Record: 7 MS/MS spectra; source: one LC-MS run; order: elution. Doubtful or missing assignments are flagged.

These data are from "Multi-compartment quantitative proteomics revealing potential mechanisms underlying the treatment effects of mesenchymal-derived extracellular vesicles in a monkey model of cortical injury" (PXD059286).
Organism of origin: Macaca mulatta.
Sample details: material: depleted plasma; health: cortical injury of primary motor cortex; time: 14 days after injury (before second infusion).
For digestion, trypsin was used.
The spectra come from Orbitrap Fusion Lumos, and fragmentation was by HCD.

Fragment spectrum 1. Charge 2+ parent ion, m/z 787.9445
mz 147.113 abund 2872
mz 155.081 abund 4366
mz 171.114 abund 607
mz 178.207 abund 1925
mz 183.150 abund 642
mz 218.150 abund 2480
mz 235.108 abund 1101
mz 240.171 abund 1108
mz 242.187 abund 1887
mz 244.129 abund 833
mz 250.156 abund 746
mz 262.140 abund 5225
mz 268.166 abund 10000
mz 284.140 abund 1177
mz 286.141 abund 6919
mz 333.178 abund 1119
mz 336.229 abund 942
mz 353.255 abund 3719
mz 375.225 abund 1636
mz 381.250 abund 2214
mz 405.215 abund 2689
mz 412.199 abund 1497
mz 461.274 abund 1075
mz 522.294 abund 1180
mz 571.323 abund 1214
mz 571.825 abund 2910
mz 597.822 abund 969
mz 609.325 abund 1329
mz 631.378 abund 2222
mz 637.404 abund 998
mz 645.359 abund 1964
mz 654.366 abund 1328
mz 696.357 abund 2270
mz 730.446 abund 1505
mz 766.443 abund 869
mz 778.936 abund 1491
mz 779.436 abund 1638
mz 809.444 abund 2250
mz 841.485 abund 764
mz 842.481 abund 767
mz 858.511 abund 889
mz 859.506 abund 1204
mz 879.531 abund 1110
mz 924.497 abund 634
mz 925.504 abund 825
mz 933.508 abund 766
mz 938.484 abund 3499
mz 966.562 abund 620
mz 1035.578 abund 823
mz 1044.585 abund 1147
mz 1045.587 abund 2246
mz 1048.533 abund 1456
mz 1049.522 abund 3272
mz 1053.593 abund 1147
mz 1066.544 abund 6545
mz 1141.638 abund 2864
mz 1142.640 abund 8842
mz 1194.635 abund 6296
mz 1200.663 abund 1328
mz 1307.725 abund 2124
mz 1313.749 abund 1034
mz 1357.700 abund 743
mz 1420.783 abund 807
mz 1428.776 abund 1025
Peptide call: GPLLKQELSSFIDK (very strong)
Annotation:
- b3, 268.166
- y9, 1066.544
- y10, 1194.635
- y2, 262.140
- b2, 155.081
- a4, 353.255
- y8, 938.484
- y9-NH3, 1049.522
- y1, 147.113
- y6, 696.357
- y7, 809.444
- b4, 381.250
- y11, 1307.725
- y11-H2O++, 645.359
- internal LK, 242.187
- precursor-NH3++, 779.436
- y3, 375.225
- precursor-H2O++, 778.936
- y9-H2O, 1048.533
- y5, 609.325
- y11++, 654.366
- b11, 1200.663
- y4, 522.294
- b10, 1053.593
- b8, 879.531
- a3, 240.171
- internal SF, 235.108
- b12, 1313.749
- b13, 1428.776
- b6, 637.404
- y10++, 597.822
- b7, 766.443
- y2-H2O, 244.129
- b10-H2O, 1035.578
- b3-H2O, 250.156
- b9, 966.562
Further peaks fit a co-eluting peptide: LGDFPWQVGIKDAK, charge 2, m/z 787.42; its peaks: b2 171.114, y2 218.150, b3 286.141, y3 333.178, y4 461.274, y6 631.378, y7 730.446, y8 858.511, y9 1044.585, y10 1141.638

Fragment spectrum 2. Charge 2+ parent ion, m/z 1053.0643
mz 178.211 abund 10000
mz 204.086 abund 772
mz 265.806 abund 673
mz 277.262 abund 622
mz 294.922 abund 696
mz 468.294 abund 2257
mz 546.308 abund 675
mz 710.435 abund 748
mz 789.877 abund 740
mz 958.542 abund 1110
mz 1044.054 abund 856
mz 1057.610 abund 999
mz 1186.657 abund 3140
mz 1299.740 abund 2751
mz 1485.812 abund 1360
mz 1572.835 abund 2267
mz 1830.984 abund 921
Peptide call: EKAGFSWIEVTFKNPPVR (strong)
Annotation:
- y10, 1186.657
- y11, 1299.740
- y13, 1572.835
- y4, 468.294
- y12, 1485.812
- y8, 958.542
- y9, 1057.610
- precursor-H2O++, 1044.054
- y6, 710.435

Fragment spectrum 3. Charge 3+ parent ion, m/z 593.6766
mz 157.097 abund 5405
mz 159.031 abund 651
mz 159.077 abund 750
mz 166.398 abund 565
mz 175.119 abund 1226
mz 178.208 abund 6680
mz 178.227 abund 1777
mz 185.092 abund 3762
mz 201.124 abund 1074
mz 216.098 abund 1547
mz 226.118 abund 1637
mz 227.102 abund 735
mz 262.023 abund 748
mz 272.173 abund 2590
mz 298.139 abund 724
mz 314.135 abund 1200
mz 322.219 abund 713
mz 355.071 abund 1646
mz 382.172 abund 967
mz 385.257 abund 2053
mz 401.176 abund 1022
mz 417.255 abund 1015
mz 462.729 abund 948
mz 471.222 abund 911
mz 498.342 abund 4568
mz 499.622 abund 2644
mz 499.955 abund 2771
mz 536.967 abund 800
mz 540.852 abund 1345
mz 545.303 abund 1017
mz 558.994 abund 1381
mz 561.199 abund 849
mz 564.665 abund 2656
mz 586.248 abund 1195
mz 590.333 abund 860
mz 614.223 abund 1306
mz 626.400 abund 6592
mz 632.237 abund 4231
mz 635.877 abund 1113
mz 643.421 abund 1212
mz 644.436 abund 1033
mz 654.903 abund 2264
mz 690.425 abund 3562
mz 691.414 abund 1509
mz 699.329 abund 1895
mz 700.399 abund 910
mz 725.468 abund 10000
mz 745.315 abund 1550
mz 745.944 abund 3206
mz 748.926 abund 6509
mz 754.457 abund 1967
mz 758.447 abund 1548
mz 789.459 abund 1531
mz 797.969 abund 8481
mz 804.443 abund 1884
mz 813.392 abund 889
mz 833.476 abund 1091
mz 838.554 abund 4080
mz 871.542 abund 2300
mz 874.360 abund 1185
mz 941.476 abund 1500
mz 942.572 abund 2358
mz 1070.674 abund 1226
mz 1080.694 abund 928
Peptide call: SPSQADINKIVQLLPR (very strong)
Annotation:
- y6, 725.468
- y14++, 797.969
- y5, 626.400
- a2, 157.097
- y4, 498.342
- y7, 838.554
- b2, 185.092
- y12++, 690.425
- y13-NH3++, 745.944
- y15+++, 564.665
- y2, 272.173
- y11++, 654.903
- y3, 385.257
- y13++, 754.457
- b7, 699.329
- internal SQ, 216.098
- y14-NH3++, 789.459
- b9, 941.476
- y9++, 540.852
- y1, 175.119
- b6, 586.248
- b4-H2O, 382.172
- b9-NH3++, 462.729
- y9, 1080.694
- b5, 471.222

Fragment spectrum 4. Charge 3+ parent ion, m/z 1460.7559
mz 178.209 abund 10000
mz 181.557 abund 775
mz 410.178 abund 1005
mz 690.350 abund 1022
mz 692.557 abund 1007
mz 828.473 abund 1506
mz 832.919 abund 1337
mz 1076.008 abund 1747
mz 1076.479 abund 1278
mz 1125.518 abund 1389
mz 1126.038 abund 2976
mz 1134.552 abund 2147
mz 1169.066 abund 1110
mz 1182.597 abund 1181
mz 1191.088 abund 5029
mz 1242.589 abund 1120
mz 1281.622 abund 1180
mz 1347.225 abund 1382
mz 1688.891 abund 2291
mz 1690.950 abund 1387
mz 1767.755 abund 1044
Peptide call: NMATRPYSIHAHGVQTESSTVIPTLPGETLTYVWKIPER (weak)
Annotation:
- b22++, 1191.088
- b21-NH3++, 1126.038
- y14, 1688.891
- b21++, 1134.552
- b20-H2O++, 1076.008
- y6, 828.473
- b21-H2O++, 1125.518
- b20-NH3++, 1076.479
- b24-NH3++, 1281.622
- b11, 1242.589

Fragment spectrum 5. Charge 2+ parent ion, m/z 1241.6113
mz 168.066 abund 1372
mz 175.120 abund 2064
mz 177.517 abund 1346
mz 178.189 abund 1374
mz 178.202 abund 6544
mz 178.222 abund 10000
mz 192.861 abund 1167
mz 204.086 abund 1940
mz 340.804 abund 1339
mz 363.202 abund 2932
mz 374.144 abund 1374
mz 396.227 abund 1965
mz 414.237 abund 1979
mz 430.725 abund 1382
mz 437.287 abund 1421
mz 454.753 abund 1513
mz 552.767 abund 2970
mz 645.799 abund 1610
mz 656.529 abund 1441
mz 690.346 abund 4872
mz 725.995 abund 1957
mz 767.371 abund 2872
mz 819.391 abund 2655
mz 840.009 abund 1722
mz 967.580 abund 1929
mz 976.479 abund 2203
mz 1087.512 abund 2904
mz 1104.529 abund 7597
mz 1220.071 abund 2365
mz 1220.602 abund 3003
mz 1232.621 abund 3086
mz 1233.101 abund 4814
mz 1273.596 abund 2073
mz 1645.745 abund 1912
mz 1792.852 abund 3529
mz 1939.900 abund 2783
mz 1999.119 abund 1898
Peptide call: VLNSIFFELEADEREPTESTR (strong)
Annotation:
- y9, 1104.529
- y6, 690.346
- precursor-NH3++, 1233.101
- b15, 1792.852
- precursor-H2O++, 1232.621
- y3, 363.202
- y9-NH3, 1087.512
- y7, 819.391
- y1, 175.120
- b4, 414.237
- b4-H2O, 396.227
- y11++, 645.799

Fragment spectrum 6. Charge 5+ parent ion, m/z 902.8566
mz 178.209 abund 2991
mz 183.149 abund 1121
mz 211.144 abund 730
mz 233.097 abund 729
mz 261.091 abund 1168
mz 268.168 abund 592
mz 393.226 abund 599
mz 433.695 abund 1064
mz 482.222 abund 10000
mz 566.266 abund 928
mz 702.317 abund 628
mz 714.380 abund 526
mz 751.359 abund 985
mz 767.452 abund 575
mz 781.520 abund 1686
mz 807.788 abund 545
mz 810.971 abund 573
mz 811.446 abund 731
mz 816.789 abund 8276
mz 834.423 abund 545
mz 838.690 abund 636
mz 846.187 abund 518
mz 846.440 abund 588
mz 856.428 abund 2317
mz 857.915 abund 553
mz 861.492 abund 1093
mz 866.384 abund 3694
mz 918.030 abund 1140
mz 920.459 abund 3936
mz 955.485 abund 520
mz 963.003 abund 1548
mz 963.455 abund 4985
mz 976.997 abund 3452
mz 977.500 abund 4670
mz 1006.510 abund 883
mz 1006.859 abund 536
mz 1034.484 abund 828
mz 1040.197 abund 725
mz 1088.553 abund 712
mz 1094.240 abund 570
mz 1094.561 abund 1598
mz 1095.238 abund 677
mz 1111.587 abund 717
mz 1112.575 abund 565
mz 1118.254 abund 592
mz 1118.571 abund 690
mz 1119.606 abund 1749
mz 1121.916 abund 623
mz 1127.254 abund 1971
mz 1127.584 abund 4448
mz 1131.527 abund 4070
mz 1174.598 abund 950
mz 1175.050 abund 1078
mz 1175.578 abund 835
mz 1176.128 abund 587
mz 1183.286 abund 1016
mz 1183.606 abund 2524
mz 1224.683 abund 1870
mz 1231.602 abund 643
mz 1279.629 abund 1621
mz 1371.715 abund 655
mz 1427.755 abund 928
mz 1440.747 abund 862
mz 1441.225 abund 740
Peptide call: C[Carbamidomethyl]RWGAAPYQGRPTPLQLPLGFLYVHHTYVPAPPC[Carbamidomethyl]TDFAR (strong)
Annotation:
- y8++, 482.222
- b17++ iso1, 977.500
- b29+++ iso1, 1127.584
- y10, 1131.527
- b16++, 920.459
- y7, 866.384
- b17++, 976.997
- y31+++, 1183.606
- b15++, 856.428
- b29+++, 1127.254
- y22++, 1279.629
- internal PL-CO, 183.149
- y7++, 433.695
- b31+++, 1183.286
- b13++, 751.359
- y10++, 566.266
- b21-NH3++, 1175.578
- y9, 1034.484
- internal PL, 211.144
- b24++, 1371.715
- b6, 702.317
- y29+++, 1121.916
- y3, 393.226
- internal PLG, 268.168
- b28+++, 1094.240

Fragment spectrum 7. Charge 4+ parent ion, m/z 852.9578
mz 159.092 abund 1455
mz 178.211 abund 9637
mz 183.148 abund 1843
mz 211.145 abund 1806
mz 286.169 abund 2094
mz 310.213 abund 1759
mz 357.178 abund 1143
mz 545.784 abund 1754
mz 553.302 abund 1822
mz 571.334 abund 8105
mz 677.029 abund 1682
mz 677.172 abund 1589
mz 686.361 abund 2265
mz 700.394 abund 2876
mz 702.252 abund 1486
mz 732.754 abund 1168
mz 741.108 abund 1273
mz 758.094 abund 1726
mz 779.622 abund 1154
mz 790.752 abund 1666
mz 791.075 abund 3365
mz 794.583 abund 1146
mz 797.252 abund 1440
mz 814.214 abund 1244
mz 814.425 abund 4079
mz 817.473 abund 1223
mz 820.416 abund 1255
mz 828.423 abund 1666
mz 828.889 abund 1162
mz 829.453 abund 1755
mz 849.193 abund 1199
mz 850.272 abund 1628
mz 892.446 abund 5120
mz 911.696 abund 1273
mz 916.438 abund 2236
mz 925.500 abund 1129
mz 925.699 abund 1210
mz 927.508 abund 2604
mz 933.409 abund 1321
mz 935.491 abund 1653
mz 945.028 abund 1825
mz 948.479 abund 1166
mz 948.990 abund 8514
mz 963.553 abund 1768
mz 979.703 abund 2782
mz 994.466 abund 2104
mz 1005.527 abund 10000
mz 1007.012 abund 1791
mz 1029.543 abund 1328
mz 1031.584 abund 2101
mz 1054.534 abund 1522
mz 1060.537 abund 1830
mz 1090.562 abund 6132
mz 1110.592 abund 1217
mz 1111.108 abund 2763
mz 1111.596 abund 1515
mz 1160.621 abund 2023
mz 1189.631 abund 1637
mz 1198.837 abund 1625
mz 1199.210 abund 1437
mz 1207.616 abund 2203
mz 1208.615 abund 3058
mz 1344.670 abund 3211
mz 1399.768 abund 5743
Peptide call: FRVVSLDENFHPVNELIPLVYIQDPKGNR (strong)
Annotation:
- b17++, 1005.527
- b16++, 948.990
- y5, 571.334
- y9, 1090.562
- y12, 1399.768
- b15++, 892.446
- y7, 814.425
- b11, 1344.670
- b10 iso1, 1208.615
- y12++, 700.394
- y8, 927.508
- y6, 686.361
- b10, 1207.616
- y5++, 286.169
- internal IP-CO, 183.148
- b9, 1060.537
- internal PVNEL, 553.302
- internal IP, 211.145
- internal PLV, 310.213
- y9++, 545.784
- y10, 1189.631
- b7, 817.473
- b19++, 1110.592
- internal NEL, 357.178